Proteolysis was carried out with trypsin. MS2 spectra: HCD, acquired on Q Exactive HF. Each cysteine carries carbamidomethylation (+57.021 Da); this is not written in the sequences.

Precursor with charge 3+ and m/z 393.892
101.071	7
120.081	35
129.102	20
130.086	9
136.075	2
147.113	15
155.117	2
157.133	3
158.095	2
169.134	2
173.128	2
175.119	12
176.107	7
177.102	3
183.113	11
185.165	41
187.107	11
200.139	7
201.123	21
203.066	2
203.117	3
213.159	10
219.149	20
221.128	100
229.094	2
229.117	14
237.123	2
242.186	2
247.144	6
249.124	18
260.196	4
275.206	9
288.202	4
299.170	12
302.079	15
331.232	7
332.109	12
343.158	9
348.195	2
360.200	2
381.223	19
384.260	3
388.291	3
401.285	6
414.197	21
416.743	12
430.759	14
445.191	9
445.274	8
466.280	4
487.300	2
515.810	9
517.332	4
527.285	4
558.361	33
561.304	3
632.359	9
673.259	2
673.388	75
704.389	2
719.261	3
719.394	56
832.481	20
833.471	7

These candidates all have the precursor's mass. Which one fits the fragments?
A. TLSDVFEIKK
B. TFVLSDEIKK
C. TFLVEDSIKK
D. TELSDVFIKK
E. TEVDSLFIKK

The answer is TFVLSDEIKK, option B. Matched b and y fragment ions: 4 for A, 12 for B, 7 for C, 3 for D and 4 for E.

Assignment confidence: 99%
Peak identities:
* 120.081 = imm F
* 129.102 = y_1-H2O
* 130.086 = y_1-NH3
* 147.113 = y_1
* 221.128 = a_2
* 249.124 = b_2
* 275.206 = y_2
* 332.109 = internal SDE
* 348.195 = b_3
* 360.200 = y_6 2+
* 388.291 = y_3
* 416.743 = y_7 2+
* 445.191 = internal LSDE
* 466.280 = y_8 2+
* 517.332 = y_4
* 632.359 = y_5
* 719.394 = y_6
* 832.481 = y_7
Probable second peptide in the scan: IDLNAIK [z=2] - b_2 229.117, y_2 260.196, y_3 331.232, y_4 445.274, b_5 527.285, y_5 558.361, y_6 673.388